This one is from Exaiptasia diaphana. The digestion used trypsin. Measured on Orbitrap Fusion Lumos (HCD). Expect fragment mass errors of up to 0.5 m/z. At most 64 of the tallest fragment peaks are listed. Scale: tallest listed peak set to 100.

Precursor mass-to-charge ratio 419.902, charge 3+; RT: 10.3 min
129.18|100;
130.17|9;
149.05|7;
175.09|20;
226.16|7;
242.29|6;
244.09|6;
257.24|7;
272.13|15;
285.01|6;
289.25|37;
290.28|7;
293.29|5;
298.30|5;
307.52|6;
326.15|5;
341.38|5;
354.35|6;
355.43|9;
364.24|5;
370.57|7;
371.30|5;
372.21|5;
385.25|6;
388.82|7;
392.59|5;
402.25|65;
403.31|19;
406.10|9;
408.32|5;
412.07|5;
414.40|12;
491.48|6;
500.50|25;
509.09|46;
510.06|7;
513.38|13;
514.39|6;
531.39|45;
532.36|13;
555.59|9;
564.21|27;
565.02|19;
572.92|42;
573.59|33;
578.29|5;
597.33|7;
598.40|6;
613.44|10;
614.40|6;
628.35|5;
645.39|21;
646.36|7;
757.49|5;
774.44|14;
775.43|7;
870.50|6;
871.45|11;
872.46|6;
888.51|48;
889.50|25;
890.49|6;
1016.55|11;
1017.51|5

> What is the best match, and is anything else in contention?
1. LKKNENELNR (confidence 0.99)

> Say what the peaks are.
y3	402.25
y7	888.51
y8++	509.09
y4	531.39
y9++	572.92
y2	289.25
y7 M+1	889.50
y5	645.39
y1	175.09
y3 M+1	403.31
y2-NH3	272.13
y6	774.44
y4-H2O	513.38
y4 M+1	532.36
y7-NH3	871.45
y8	1016.55
b5	613.44
b6-H2O++	355.43
y5 M+1	646.36
y6 M+1	775.43
b2	242.29
y7-H2O	870.50
y3-NH3	385.25
y7-NH3 M+1	872.46
b6++	364.24
y8 M+1	1017.51
y5-NH3	628.35

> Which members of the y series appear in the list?
y1, y2, y3, y4, y5, y6, y7, y8 and y9.

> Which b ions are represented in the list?
b2, b5 and b6.

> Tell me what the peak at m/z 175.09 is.
m/z 175.09 represents y1, namely the last residue (R), charge 1+.

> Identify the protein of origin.
Uncharacterized protein (A0A913YR76), residues 273 to 282 (other genes whose proteins hold it: 24).